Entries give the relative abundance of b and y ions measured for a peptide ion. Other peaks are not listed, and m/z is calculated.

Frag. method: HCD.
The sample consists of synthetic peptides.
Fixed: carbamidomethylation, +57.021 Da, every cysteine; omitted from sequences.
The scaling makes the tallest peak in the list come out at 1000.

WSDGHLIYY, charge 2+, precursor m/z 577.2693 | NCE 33
MZ:182.081 | ab:998 | assignment:y1
MZ:274.119 | ab:130 | assignment:b2
MZ:292.117 | ab:98 | assignment:b5^2
MZ:345.145 | ab:1000 | assignment:y2
MZ:348.659 | ab:146 | assignment:b6^2
MZ:583.226 | ab:304 | assignment:b5
MZ:696.310 | ab:580 | assignment:b6
MZ:765.393 | ab:89 | assignment:y6
MZ:809.394 | ab:358 | assignment:b7
MZ:880.420 | ab:98 | assignment:y7
MZ:967.452 | ab:308 | assignment:y8
MZ:972.457 | ab:99 | assignment:b8

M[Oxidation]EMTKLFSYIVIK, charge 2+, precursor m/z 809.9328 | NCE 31
MZ:147.113 | ab:1000 | assignment:y1
MZ:260.197 | ab:959 | assignment:y2
MZ:277.085 | ab:670 | assignment:b2
MZ:359.265 | ab:402 | assignment:y3
MZ:408.126 | ab:439 | assignment:b3
MZ:472.349 | ab:149 | assignment:y4
MZ:509.173 | ab:192 | assignment:b4
MZ:722.445 | ab:211 | assignment:y6
MZ:736.880 | ab:152 | assignment:b12^2
MZ:750.352 | ab:165 | assignment:b6
MZ:869.513 | ab:435 | assignment:y7
MZ:897.421 | ab:128 | assignment:b7
MZ:982.597 | ab:315 | assignment:y8
MZ:1110.692 | ab:139 | assignment:y9
MZ:1147.516 | ab:202 | assignment:b9
MZ:1211.740 | ab:183 | assignment:y10
MZ:1260.600 | ab:171 | assignment:b10
MZ:1359.669 | ab:138 | assignment:b11

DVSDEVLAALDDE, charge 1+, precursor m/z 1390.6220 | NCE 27
MZ:148.060 | ab:19 | assignment:y1
MZ:215.103 | ab:47 | assignment:b2
MZ:263.087 | ab:54 | assignment:y2
MZ:302.135 | ab:50 | assignment:b3
MZ:378.114 | ab:98 | assignment:y3
MZ:417.162 | ab:118 | assignment:b4
MZ:491.198 | ab:125 | assignment:y4
MZ:546.204 | ab:637 | assignment:b5
MZ:562.235 | ab:126 | assignment:y5
MZ:633.273 | ab:191 | assignment:y6
MZ:645.273 | ab:1000 | assignment:b6
MZ:746.357 | ab:305 | assignment:y7
MZ:758.357 | ab:662 | assignment:b7
MZ:829.394 | ab:961 | assignment:b8
MZ:845.425 | ab:37 | assignment:y8
MZ:900.431 | ab:996 | assignment:b9
MZ:1013.515 | ab:153 | assignment:b10

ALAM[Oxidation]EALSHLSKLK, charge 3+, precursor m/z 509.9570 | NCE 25
MZ:147.113 | ab:94 | assignment:y1
MZ:185.128 | ab:221 | assignment:b2
MZ:256.166 | ab:36 | assignment:b3
MZ:260.197 | ab:50 | assignment:y2
MZ:403.201 | ab:18 | assignment:b4
MZ:406.753 | ab:13 | assignment:y7^2
MZ:463.295 | ab:17 | assignment:y8^2
MZ:475.324 | ab:18 | assignment:y4
MZ:498.814 | ab:46 | assignment:y9^2
MZ:527.273 | ab:36 | assignment:b10^2
MZ:563.335 | ab:101 | assignment:y10^2
MZ:588.408 | ab:15 | assignment:y5
MZ:634.837 | ab:18 | assignment:b12^2
MZ:636.853 | ab:220 | assignment:y11^2
MZ:672.371 | ab:1000 | assignment:y12^2
MZ:728.913 | ab:35 | assignment:y13^2
MZ:812.499 | ab:15 | assignment:y7
MZ:925.583 | ab:9 | assignment:y8
MZ:996.620 | ab:7 | assignment:y9
MZ:1053.540 | ab:27 | assignment:b10
MZ:1125.663 | ab:15 | assignment:y10

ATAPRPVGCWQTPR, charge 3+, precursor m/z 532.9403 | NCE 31
MZ:173.092 | ab:168 | assignment:b2
MZ:175.119 | ab:71 | assignment:y1
MZ:244.129 | ab:8 | assignment:b3
MZ:272.172 | ab:63 | assignment:y2
MZ:341.182 | ab:6 | assignment:b4
MZ:344.182 | ab:15 | assignment:y5^2
MZ:373.219 | ab:116 | assignment:y3
MZ:424.198 | ab:20 | assignment:y6^2
MZ:455.732 | ab:19 | assignment:b9^2
MZ:497.283 | ab:28 | assignment:b5
MZ:501.278 | ab:201 | assignment:y4
MZ:550.769 | ab:10 | assignment:y9^2
MZ:628.819 | ab:27 | assignment:y10^2
MZ:677.346 | ab:1000 | assignment:y11^2
MZ:687.357 | ab:109 | assignment:y5
MZ:693.404 | ab:16 | assignment:b7
MZ:712.864 | ab:924 | assignment:y12^2
MZ:750.426 | ab:29 | assignment:b8
MZ:763.388 | ab:177 | assignment:y13^2
MZ:904.409 | ab:20 | assignment:y7
MZ:910.456 | ab:58 | assignment:b9
MZ:1096.536 | ab:13 | assignment:b10
MZ:1100.531 | ab:40 | assignment:y9

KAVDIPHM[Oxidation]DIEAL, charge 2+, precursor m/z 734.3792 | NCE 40
MZ:132.102 | ab:711 | assignment:y1
MZ:200.139 | ab:447 | assignment:b2
MZ:203.139 | ab:395 | assignment:y2
MZ:299.208 | ab:602 | assignment:b3
MZ:381.219 | ab:520 | assignment:b7^2
MZ:414.235 | ab:780 | assignment:b4
MZ:454.737 | ab:183 | assignment:b8^2
MZ:512.250 | ab:1000 | assignment:b9^2
MZ:527.319 | ab:749 | assignment:b5
MZ:568.792 | ab:33 | assignment:b10^2
MZ:624.372 | ab:190 | assignment:b6
MZ:761.430 | ab:178 | assignment:b7
MZ:941.440 | ab:98 | assignment:y8
MZ:1023.493 | ab:71 | assignment:b9

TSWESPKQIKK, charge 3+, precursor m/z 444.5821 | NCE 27
MZ:147.113 | ab:92 | assignment:y1
MZ:189.087 | ab:202 | assignment:b2
MZ:275.208 | ab:34 | assignment:y2
MZ:322.726 | ab:3 | assignment:y5^2
MZ:371.253 | ab:35 | assignment:y6^2
MZ:375.166 | ab:4 | assignment:b3
MZ:388.292 | ab:15 | assignment:y3
MZ:414.769 | ab:116 | assignment:y7^2
MZ:479.290 | ab:180 | assignment:y8^2
MZ:504.209 | ab:7 | assignment:b4
MZ:516.350 | ab:20 | assignment:y4
MZ:572.330 | ab:1000 | assignment:y9^2
MZ:593.317 | ab:4 | assignment:b10^2
MZ:615.846 | ab:725 | assignment:y10^2
MZ:644.445 | ab:9 | assignment:y5
MZ:741.498 | ab:69 | assignment:y6
MZ:828.530 | ab:124 | assignment:y7
MZ:944.447 | ab:5 | assignment:b8
MZ:957.573 | ab:55 | assignment:y8
MZ:1057.531 | ab:5 | assignment:b9

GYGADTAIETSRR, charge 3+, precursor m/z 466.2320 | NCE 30
MZ:175.119 | ab:37 | assignment:y1
MZ:221.092 | ab:80 | assignment:b2
MZ:260.154 | ab:9 | assignment:y4^2
MZ:278.114 | ab:43 | assignment:b3
MZ:324.675 | ab:5 | assignment:y5^2
MZ:331.220 | ab:2 | assignment:y2
MZ:349.151 | ab:3 | assignment:b4
MZ:381.217 | ab:13 | assignment:y6^2
MZ:416.735 | ab:22 | assignment:y7^2
MZ:418.252 | ab:3 | assignment:y3
MZ:464.178 | ab:1 | assignment:b5
MZ:467.259 | ab:171 | assignment:y8^2
MZ:519.300 | ab:13 | assignment:y4
MZ:524.773 | ab:108 | assignment:y9^2
MZ:560.291 | ab:89 | assignment:y10^2
MZ:588.802 | ab:1000 | assignment:y11^2
MZ:611.789 | ab:1 | assignment:b12^2
MZ:648.342 | ab:9 | assignment:y5
MZ:670.334 | ab:3 | assignment:y12^2
MZ:761.426 | ab:4 | assignment:y6
MZ:832.464 | ab:3 | assignment:y7
MZ:933.511 | ab:1 | assignment:y8
MZ:1048.538 | ab:1 | assignment:y9

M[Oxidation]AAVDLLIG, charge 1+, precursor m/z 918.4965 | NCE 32
MZ:189.123 | ab:43 | assignment:y2
MZ:219.080 | ab:915 | assignment:b2
MZ:290.117 | ab:1000 | assignment:b3
MZ:389.185 | ab:453 | assignment:b4
MZ:504.212 | ab:812 | assignment:b5
MZ:617.296 | ab:865 | assignment:b6
MZ:730.380 | ab:426 | assignment:b7
MZ:843.464 | ab:57 | assignment:b8

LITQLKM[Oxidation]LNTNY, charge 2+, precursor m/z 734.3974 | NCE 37
MZ:182.081 | ab:419 | assignment:y1
MZ:227.175 | ab:1000 | assignment:b2
MZ:296.124 | ab:206 | assignment:y2
MZ:328.223 | ab:179 | assignment:b3
MZ:456.282 | ab:287 | assignment:b4
MZ:536.315 | ab:64 | assignment:b9^2
MZ:569.366 | ab:176 | assignment:b5
MZ:697.461 | ab:77 | assignment:b6
MZ:844.496 | ab:194 | assignment:b7
MZ:899.429 | ab:120 | assignment:y7
MZ:957.580 | ab:75 | assignment:b8
MZ:1241.620 | ab:71 | assignment:y10